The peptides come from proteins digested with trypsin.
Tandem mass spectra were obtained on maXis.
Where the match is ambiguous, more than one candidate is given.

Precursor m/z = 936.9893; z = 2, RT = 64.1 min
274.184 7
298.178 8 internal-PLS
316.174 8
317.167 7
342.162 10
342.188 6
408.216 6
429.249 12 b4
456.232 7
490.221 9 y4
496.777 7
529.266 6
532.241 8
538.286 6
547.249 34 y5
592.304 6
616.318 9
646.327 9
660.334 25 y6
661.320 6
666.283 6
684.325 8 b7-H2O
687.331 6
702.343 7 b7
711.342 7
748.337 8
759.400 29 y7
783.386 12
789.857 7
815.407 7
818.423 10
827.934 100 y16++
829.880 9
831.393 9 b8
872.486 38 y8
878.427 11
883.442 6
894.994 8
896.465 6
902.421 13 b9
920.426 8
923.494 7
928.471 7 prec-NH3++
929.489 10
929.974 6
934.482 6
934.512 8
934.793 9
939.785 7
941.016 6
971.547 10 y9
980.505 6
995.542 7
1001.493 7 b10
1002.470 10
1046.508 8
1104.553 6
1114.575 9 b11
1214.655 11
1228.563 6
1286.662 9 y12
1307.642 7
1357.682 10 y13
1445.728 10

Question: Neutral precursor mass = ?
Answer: 1871.964 Da, calculated as (m/z − 1.00728) × 2.

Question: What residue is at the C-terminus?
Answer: That is arginine (R).

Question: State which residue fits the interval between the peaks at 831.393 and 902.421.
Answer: That is a gap of 71.028, so it matches alanine (A) (residue mass 71.037).

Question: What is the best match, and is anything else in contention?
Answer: FAPLSADEAVLVLGEDAR
Posterior probability: 0.99

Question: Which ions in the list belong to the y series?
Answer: y4, y5, y6, y7, y8, y9, y12, y13 and y16.

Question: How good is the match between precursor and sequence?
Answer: Referenced to the computed m/z of 936.9887, the error is +0.6 ppm.

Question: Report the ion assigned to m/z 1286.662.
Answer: m/z 1286.662 = y12; the last 12 residues (DEAVLVLGEDAR), charge 1+.